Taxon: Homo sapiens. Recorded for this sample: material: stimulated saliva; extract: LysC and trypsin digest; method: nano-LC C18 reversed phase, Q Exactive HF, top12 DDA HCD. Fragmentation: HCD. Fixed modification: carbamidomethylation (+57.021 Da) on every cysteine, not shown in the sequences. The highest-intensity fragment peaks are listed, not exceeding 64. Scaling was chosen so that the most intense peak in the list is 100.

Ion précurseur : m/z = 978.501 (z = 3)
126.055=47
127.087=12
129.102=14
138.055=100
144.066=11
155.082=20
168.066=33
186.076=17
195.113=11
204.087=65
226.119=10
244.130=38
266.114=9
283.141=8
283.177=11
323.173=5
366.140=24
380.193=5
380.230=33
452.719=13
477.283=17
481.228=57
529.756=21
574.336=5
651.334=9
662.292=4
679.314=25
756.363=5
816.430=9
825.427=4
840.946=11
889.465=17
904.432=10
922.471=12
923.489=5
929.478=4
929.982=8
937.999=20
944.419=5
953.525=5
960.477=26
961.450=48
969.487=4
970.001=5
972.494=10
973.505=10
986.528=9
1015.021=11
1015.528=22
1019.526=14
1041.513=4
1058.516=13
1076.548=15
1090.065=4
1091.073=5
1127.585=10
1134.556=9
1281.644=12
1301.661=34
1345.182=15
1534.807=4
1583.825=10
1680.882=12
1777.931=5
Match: [+43.0058]-QQPPGQPKGPPPPPGQPQNGGQPPPGQPK with an M+1 precursor
Confidence in the match: low, 60%
Precursor neutral mass: 2932.481 Da (M+1 peak)
Peak identities: 1301.661 -> y13, 679.314 -> b6, 1015.528 -> y21 2+ isotope, 889.465 -> y18 2+, 1076.548 -> y11, 1345.182 -> b27 2+, 129.102 -> y1-H2O, 1015.021 -> y21 2+, 1127.585 -> y23 2+, 972.494 -> prec-NH3 3+, 651.334 -> y13 2+, 816.430 -> b16 2+, 929.982 -> y19-NH3 2+ isotope, 1777.931 -> y18, 1041.513 -> b10-NH3, 662.292 -> b6-NH3, 929.478 -> y19-NH3 2+